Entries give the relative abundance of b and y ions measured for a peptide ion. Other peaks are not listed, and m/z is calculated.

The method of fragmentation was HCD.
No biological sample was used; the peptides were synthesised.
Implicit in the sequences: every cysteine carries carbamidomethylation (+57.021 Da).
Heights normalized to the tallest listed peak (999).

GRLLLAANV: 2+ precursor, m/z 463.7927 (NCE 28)
x: 118.086, ab: 180, label: y1
x: 232.129, ab: 320, label: y2
x: 303.166, ab: 40, label: y3
x: 312.713, ab: 110, label: b6^2
x: 327.214, ab: 20, label: b3
x: 348.232, ab: 120, label: b7^2
x: 374.203, ab: 10, label: y4
x: 405.253, ab: 20, label: b8^2
x: 440.298, ab: 140, label: b4
x: 553.382, ab: 430, label: b5
x: 624.419, ab: 999, label: b6
x: 695.456, ab: 949, label: b7
x: 809.499, ab: 579, label: b8

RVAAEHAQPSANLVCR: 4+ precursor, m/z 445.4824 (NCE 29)
x: 175.119, ab: 100, label: y1
x: 217.613, ab: 40, label: y3^2
x: 274.155, ab: 30, label: y4^2
x: 332.680, ab: 100, label: b6^2
x: 335.150, ab: 859, label: y2
x: 349.849, ab: 60, label: b10^3
x: 368.198, ab: 140, label: b7^2
x: 398.251, ab: 10, label: b4
x: 432.228, ab: 999, label: b8^2
x: 434.218, ab: 829, label: y3
x: 449.237, ab: 10, label: b13^3
x: 480.754, ab: 40, label: b9^2
x: 524.270, ab: 250, label: b10^2
x: 527.294, ab: 70, label: b5
x: 547.302, ab: 220, label: y4
x: 558.285, ab: 10, label: y10^2
x: 559.789, ab: 200, label: b11^2
x: 616.810, ab: 579, label: b12^2
x: 661.345, ab: 130, label: y5
x: 664.353, ab: 60, label: b6
x: 673.352, ab: 80, label: b13^2
x: 732.382, ab: 70, label: y6
x: 735.390, ab: 100, label: b7
x: 863.448, ab: 270, label: b8

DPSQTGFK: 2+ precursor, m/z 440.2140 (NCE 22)
x: 147.113, ab: 107, label: y1
x: 213.087, ab: 392, label: b2
x: 294.181, ab: 71, label: y2
x: 300.119, ab: 143, label: b3
x: 334.174, ab: 143, label: y6^2
x: 351.203, ab: 285, label: y3
x: 382.701, ab: 928, label: y7^2
x: 428.178, ab: 107, label: b4
x: 452.250, ab: 392, label: y4
x: 529.225, ab: 71, label: b5
x: 580.309, ab: 214, label: y5
x: 586.247, ab: 36, label: b6
x: 667.341, ab: 999, label: y6
x: 733.315, ab: 71, label: b7
x: 764.394, ab: 36, label: y7

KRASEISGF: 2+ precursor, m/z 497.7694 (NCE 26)
x: 166.086, ab: 785, label: y1
x: 223.108, ab: 714, label: y2
x: 310.140, ab: 500, label: y3
x: 343.203, ab: 143, label: b6^2
x: 386.719, ab: 357, label: b7^2
x: 415.230, ab: 428, label: b8^2
x: 572.315, ab: 214, label: b5
x: 685.399, ab: 999, label: b6
x: 772.431, ab: 571, label: b7
x: 829.453, ab: 500, label: b8

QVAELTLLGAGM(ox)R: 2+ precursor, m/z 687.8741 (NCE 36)
x: 175.119, ab: 357, label: y1
x: 228.134, ab: 642, label: b2
x: 299.171, ab: 357, label: b3
x: 379.176, ab: 143, label: y3
x: 428.214, ab: 214, label: b4
x: 450.213, ab: 95, label: y4
x: 507.234, ab: 999, label: y5
x: 541.298, ab: 48, label: b5
x: 620.318, ab: 714, label: y6
x: 733.403, ab: 452, label: y7
x: 834.450, ab: 833, label: y8
x: 947.534, ab: 357, label: y9
x: 1076.577, ab: 214, label: y10
x: 1147.614, ab: 476, label: y11

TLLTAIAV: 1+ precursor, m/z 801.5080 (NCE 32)
x: 215.139, ab: 919, label: b2
x: 328.223, ab: 491, label: b3
x: 429.271, ab: 285, label: b4
x: 500.308, ab: 999, label: b5
x: 613.392, ab: 301, label: b6

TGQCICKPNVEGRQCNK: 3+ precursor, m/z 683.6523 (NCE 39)
x: 131.081, ab: 190, label: y2^2
x: 147.113, ab: 380, label: y1
x: 159.076, ab: 310, label: b2
x: 261.156, ab: 80, label: y2
x: 287.135, ab: 240, label: b3
x: 381.687, ab: 130, label: y6^2
x: 446.209, ab: 140, label: y7^2
x: 447.166, ab: 90, label: b4
x: 552.764, ab: 70, label: y9^2
x: 601.291, ab: 300, label: y10^2
x: 665.338, ab: 190, label: y11^2
x: 705.346, ab: 70, label: y5
x: 745.354, ab: 160, label: y12^2
x: 762.368, ab: 310, label: y6
x: 801.896, ab: 90, label: y13^2
x: 881.911, ab: 80, label: y14^2
x: 891.410, ab: 270, label: y7
x: 1104.521, ab: 140, label: y9
x: 1201.574, ab: 999, label: y10

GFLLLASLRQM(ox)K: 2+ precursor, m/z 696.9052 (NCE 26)
x: 318.181, ab: 874, label: b3
x: 431.265, ab: 624, label: b4
x: 481.776, ab: 125, label: y8^2
x: 538.318, ab: 375, label: y9^2
x: 544.349, ab: 250, label: b5
x: 578.308, ab: 250, label: y4
x: 594.860, ab: 250, label: y10^2
x: 615.386, ab: 125, label: b6
x: 691.392, ab: 125, label: y5
x: 778.424, ab: 624, label: y6
x: 849.461, ab: 999, label: y7
x: 962.545, ab: 624, label: y8
x: 1075.629, ab: 250, label: y9

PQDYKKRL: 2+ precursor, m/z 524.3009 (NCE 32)
x: 226.119, ab: 320, label: b2
x: 288.203, ab: 80, label: y2
x: 341.146, ab: 190, label: b3
x: 354.232, ab: 30, label: y5^2
x: 411.745, ab: 30, label: y6^2
x: 416.298, ab: 130, label: y3
x: 458.754, ab: 140, label: b7^2
x: 475.775, ab: 240, label: y7^2
x: 504.209, ab: 20, label: b4
x: 544.393, ab: 110, label: y4
x: 632.304, ab: 30, label: b5
x: 707.456, ab: 390, label: y5
x: 822.483, ab: 999, label: y6
x: 950.542, ab: 490, label: y7

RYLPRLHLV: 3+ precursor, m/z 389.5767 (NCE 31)
x: 118.086, ab: 50, label: y1
x: 231.170, ab: 50, label: y2
x: 320.172, ab: 60, label: b2
x: 343.708, ab: 350, label: b5^2
x: 400.250, ab: 120, label: b6^2
x: 433.256, ab: 60, label: b3
x: 468.780, ab: 999, label: b7^2
x: 525.322, ab: 50, label: b8^2
x: 530.309, ab: 10, label: b4
x: 734.467, ab: 20, label: y6
x: 799.494, ab: 70, label: b6

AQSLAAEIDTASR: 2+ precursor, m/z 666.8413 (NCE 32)
x: 175.119, ab: 60, label: y1
x: 200.103, ab: 539, label: b2
x: 262.151, ab: 40, label: y2
x: 287.135, ab: 300, label: b3
x: 333.188, ab: 40, label: y3
x: 400.219, ab: 70, label: b4
x: 434.236, ab: 270, label: y4
x: 467.235, ab: 10, label: y9^2
x: 471.256, ab: 40, label: b5
x: 542.293, ab: 20, label: b6
x: 549.263, ab: 200, label: y5
x: 662.347, ab: 310, label: y6
x: 671.336, ab: 40, label: b7
x: 791.389, ab: 440, label: y7
x: 862.427, ab: 869, label: y8
x: 933.464, ab: 999, label: y9
x: 1046.548, ab: 250, label: y10
x: 1133.580, ab: 889, label: y11

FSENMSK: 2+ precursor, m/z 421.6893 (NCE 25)
x: 147.113, ab: 50, label: y1
x: 234.145, ab: 90, label: y2
x: 235.108, ab: 140, label: b2
x: 348.155, ab: 10, label: y6^2
x: 365.185, ab: 60, label: y3
x: 478.193, ab: 10, label: b4
x: 479.228, ab: 120, label: y4
x: 608.271, ab: 430, label: y5
x: 695.303, ab: 999, label: y6

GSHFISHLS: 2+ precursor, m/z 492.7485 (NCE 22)
x: 106.050, ab: 50, label: y1
x: 110.071, ab: 60, label: H immonium
x: 145.061, ab: 10, label: b2
x: 219.134, ab: 190, label: y2
x: 282.120, ab: 250, label: b3
x: 356.193, ab: 50, label: y3
x: 383.685, ab: 689, label: b7^2
x: 420.722, ab: 649, label: y7^2
x: 429.188, ab: 140, label: b4
x: 440.227, ab: 999, label: b8^2
x: 443.225, ab: 120, label: y4
x: 464.238, ab: 100, label: y8^2
x: 542.272, ab: 80, label: b5
x: 556.309, ab: 160, label: y5
x: 629.304, ab: 60, label: b6
x: 703.377, ab: 320, label: y6
x: 766.363, ab: 310, label: b7